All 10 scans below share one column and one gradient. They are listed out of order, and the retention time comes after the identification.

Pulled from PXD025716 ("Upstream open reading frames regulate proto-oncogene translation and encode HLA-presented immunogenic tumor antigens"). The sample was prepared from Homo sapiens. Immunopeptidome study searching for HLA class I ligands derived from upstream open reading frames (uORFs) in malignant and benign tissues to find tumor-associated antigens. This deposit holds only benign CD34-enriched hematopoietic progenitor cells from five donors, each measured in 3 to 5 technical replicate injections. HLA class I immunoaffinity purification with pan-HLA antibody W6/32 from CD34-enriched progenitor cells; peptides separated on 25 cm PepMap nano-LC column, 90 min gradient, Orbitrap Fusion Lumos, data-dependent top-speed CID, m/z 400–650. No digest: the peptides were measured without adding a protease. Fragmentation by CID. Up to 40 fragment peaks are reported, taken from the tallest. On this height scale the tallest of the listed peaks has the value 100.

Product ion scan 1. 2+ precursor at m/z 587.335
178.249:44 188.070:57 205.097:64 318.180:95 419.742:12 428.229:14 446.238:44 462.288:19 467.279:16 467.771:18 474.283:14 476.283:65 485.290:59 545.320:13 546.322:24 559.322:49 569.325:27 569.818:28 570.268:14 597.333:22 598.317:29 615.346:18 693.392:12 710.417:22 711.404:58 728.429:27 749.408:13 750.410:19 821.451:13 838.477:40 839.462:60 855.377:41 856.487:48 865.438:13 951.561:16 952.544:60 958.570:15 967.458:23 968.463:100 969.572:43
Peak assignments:
205.097	y(1)
318.180	y(2)
419.742	b(8)-H2O^2
428.229	y(3)-H2O
446.238	y(3)
476.283	b(9)-H2O^2
485.290	b(9)^2
559.322	y(4)
597.333	b(6)-H2O
598.317	b(6)-NH3
615.346	b(6)
710.417	b(7)-H2O
711.404	b(7)-NH3
728.429	b(7)
838.477	b(8)-H2O
839.462	b(8)-NH3
856.487	b(8)
951.561	b(9)-H2O
952.544	b(9)-NH3
958.570	y(8)
969.572	b(9)
First choice: QSSKALLQLW
Confidence: 0.99
Runners-up: nothing close
Further peaks fit a co-eluting peptide: GSYDGFARIW [z=2] - y(3) 474.283, y(4) 545.320, y(6) 749.408, b(9) 967.458
RT: 73.7 min

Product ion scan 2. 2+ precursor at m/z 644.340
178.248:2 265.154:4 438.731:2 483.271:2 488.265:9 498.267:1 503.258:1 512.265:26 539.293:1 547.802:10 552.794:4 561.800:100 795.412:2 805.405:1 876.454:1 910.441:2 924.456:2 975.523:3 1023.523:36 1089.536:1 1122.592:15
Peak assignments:
265.154	y(2)
483.271	b(4)
503.258	b(9)-H2O^2
512.265	b(9)^2
552.794	b(10)-H2O^2
561.800	b(10)^2
795.412	b(7)
805.405	y(7)
910.441	b(8)
924.456	y(8)-H2O
1023.523	b(9)
1089.536	y(9)
1122.592	b(10)
First choice: VVFHPSQDLVF
Confidence: 0.99
Runners-up: nothing close
RT: 73.7 min

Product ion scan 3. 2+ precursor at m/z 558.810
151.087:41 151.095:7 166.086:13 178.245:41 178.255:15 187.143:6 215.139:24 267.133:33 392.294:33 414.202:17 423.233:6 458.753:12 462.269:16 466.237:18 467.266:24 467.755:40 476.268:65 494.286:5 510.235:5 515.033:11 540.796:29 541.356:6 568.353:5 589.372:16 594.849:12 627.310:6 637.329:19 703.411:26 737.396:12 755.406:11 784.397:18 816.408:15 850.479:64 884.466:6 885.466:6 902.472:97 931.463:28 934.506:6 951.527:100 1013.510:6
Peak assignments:
166.086	y(1)
187.143	a(2)
215.139	b(2)
267.133	y(2)
414.202	y(3)
467.266	b(8)-H2O^2
467.755	b(8)-NH3^2
476.268	b(8)^2
510.235	y(4)-H2O
589.372	b(5)
627.310	y(5)
703.411	b(6)
737.396	y(6)-H2O
755.406	y(6)
850.479	b(7)
884.466	y(7)-H2O
885.466	y(7)-H2O 13C
902.472	y(7)
934.506	b(8)-NH3
951.527	b(8)
First choice: LTFKVNFTF
Confidence: 0.99
Runners-up: nothing close
Further peaks fit a co-eluting peptide: IAFFDVRTF [z=2] - y(3) 423.233, y(5) 637.329, y(6) 784.397, y(7) 931.463
RT: 86.1 min

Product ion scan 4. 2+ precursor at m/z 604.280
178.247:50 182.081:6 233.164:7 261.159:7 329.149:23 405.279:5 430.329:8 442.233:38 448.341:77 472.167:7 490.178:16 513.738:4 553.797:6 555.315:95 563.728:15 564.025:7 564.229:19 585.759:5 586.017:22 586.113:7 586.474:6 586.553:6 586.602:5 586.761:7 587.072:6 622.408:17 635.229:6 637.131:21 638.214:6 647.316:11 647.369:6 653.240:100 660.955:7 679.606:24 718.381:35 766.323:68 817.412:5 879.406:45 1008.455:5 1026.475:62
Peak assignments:
182.081	y(1)
233.164	internal LF-CO
261.159	internal LF
329.149	y(2)
442.233	y(3)
472.167	b(5)-H2O
490.178	b(5)
555.315	y(4)
635.229	b(6)-H2O
653.240	b(6)
718.381	y(5)
766.323	b(7)
879.406	b(8)
1026.475	b(9)
First choice: DTDSAYILFY
Confidence: 0.99
Runners-up: nothing close
RT: 99.5 min

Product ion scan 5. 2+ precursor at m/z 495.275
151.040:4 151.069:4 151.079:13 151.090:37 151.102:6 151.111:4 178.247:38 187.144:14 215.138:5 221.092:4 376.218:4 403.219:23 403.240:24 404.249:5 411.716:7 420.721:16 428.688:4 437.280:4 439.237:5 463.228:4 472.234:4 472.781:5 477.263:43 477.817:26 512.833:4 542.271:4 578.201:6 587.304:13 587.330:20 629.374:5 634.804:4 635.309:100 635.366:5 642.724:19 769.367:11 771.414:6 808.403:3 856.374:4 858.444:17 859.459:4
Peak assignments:
403.219	y(4)
403.240	b(3)
420.721	b(8)-H2O^2
472.234	y(5)-H2O
587.304	y(6)
587.330	b(5)
771.414	b(7)
858.444	b(8)
First choice: RVFPSPSSL
Confidence: 0.99
Runners-up: nothing close
RT: 52.4 min

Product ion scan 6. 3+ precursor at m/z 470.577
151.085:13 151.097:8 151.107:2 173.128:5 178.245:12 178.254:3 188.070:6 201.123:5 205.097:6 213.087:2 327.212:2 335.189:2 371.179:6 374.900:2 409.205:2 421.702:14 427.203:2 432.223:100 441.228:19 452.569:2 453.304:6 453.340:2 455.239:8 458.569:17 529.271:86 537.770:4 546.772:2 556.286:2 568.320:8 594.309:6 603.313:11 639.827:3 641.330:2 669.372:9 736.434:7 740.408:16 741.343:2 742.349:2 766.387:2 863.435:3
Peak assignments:
173.128	internal IS-CO
201.123	internal IS
205.097	y(1)
213.087	internal DP
327.212	b(3)
335.189	y(5)^2
371.179	b(7)^2
421.702	b(8)^2
432.223	y(7)-H2O^2
441.228	y(7)^2
455.239	y(3)
529.271	b(5)
537.770	b(10)-H2O^2
546.772	b(10)^2
568.320	y(4)
594.309	b(11)-H2O^2
603.313	b(11)^2
669.372	y(5)
741.343	b(7)
766.387	y(6)-H2O
863.435	y(7)-H2O
First choice: RGISDPDTLHIW
Confidence: 0.99
Runners-up: nothing close
RT: 63.4 min

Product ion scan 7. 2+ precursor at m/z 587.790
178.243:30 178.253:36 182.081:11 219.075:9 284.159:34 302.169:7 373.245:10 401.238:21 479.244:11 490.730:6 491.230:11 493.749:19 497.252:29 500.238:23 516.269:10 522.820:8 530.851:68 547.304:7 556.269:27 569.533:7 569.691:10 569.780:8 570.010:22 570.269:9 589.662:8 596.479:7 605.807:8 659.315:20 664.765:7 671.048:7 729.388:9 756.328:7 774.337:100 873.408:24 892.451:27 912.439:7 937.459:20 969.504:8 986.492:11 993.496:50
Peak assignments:
182.081	y(1)
284.159	b(3)-H2O
302.169	b(3)
373.245	a(4)
401.238	b(4)
493.749	y(8)^2
497.252	b(9)^2
516.269	b(5)
659.315	y(5)
729.388	b(7)
756.328	y(6)-H2O
774.337	y(6)
873.408	y(7)
892.451	b(8)
986.492	y(8)
993.496	b(9)
First choice: STLVDGRYTY
Confidence: 0.99
Runners-up: nothing close
RT: 46.4 min

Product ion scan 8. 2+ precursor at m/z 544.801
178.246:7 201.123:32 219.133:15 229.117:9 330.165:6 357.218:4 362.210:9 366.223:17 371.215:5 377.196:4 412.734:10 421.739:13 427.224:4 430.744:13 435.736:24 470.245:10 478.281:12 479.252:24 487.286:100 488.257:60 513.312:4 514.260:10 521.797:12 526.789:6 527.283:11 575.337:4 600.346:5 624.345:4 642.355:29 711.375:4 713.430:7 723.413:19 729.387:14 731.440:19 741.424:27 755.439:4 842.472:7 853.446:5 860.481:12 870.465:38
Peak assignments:
201.123	a(2)
219.133	y(2)
229.117	b(2)
330.165	a(3)
357.218	y(6)-H2O^2
362.210	b(6)-H2O^2
366.223	y(6)^2
371.215	b(6)^2
421.739	y(7)-H2O^2
427.224	b(7)-NH3^2
430.744	y(7)^2
435.736	b(7)^2
470.245	b(8)-H2O^2
478.281	y(8)-H2O^2
479.252	b(8)^2
487.286	y(8)^2
513.312	internal ERKV
514.260	b(4)
575.337	y(5)
624.345	b(5)-H2O
642.355	b(5)
713.430	y(6)-H2O
723.413	b(6)-H2O
731.440	y(6)
741.424	b(6)
842.472	y(7)-H2O
853.446	b(7)-NH3
860.481	y(7)
870.465	b(7)
First choice: DLERKVESL
Confidence: 0.99
Runners-up: nothing close
RT: 41.9 min

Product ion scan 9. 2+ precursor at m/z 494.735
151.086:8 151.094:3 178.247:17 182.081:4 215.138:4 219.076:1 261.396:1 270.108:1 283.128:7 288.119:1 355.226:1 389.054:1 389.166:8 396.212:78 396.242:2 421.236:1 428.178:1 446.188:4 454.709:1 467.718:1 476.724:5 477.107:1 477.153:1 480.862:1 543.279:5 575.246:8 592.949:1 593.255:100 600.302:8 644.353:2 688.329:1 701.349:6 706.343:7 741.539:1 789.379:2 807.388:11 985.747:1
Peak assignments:
182.081	y(1)
215.138	internal LT
270.108	b(3)-H2O
283.128	y(2)
288.119	b(3)
389.166	b(4)
396.212	y(3)
428.178	b(5)-H2O
446.188	b(5)
543.279	y(4)
575.246	b(6)-H2O
593.255	b(6)
600.302	y(5)
688.329	b(7)-H2O
701.349	y(6)
706.343	b(7)
789.379	b(8)-H2O
807.388	b(8)
First choice: ASETGFLTY
Confidence: 0.99
Runners-up: nothing close
RT: 67.5 min

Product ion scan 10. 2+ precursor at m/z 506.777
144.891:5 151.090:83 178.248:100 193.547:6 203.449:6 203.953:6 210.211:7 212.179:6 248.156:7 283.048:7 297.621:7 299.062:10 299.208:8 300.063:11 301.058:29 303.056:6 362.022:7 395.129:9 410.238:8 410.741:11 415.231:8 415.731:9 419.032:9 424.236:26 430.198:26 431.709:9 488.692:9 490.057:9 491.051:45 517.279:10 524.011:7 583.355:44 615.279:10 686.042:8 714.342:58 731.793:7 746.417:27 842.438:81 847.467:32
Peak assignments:
299.208	b(3)
415.231	b(8)-H2O^2
424.236	b(8)^2
430.198	y(3)
583.355	b(6)
615.279	y(5)
714.342	y(6)
746.417	b(7)
842.438	y(7)
847.467	b(8)
First choice: VAKVGQYTF
Confidence: 0.99
Runners-up: nothing close
RT: 48.2 min